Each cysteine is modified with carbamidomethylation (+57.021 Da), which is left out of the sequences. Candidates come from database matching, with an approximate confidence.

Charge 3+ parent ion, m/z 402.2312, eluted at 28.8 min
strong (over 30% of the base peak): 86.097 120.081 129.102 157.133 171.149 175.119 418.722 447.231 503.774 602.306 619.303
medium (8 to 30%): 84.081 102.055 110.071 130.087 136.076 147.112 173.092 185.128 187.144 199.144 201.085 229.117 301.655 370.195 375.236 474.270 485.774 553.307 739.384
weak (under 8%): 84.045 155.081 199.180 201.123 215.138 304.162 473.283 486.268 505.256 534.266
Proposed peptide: VVLGPHENIAR (99%)
Chemical formula: C53H89N17O15
Mass error: -0.5 ppm
Intensity explained: 56%
Bonds covered: 7 of 10
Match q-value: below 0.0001
Protein match: Ras association domain-containing protein 2 (100119694, A0A7M7LLX5)
Position in protein: 494-504
Order taken from the database: H6-E7, N8-A10
Labelled peaks: [(84.05, "Imm-E-H2O"), (86.10, "Imm-L/I"), (102.06, "Imm-E"), (110.07, "Imm-H"), (155.08, "internal GP"), (157.13, "internal IA-CO"), (171.15, "a2+"), (175.12, "y1+"), (185.13, "internal IA"), (199.14, "b2+"), (370.20, "y6++"), (418.72, "y7++"), (447.23, "y8++"), (473.28, "y4+"), (503.77, "y9++"), (553.31, "y10++"), (739.38, "y6+")]

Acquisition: The sample material stems from Nasonia vitripennis. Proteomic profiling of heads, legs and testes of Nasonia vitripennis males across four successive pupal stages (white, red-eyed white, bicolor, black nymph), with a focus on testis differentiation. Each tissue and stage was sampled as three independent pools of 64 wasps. The digesting enzyme was trypsin. Run on Q Exactive HF.